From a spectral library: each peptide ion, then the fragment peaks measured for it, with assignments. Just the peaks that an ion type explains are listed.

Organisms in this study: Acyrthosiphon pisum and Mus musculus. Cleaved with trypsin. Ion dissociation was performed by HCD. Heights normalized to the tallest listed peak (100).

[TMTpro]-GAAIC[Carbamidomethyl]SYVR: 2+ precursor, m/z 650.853
* 175.12 : 100 (y1)
* 136.08 : 60 (Imm-Y)
* 504.31 : 51 (b3)
* 617.39 : 47 (b4)
* 864.46 : 40 (b6)
* 846.45 : 23 (b6-H2O)
* 777.43 : 22 (b5)
* 1027.52 : 22 (b7)
* 433.27 : 19 (b2)
* 305.21 : 17 (cleaved tag)
* 524.28 : 15 (y4)
* 868.44 : 15 (y7)
* 257.16 : 15 (y2-NH3)
* 684.31 : 14 (y5)
* 939.47 : 13 (y8)
* 999.53 : 13 (a7)
Estimated confidence: 99%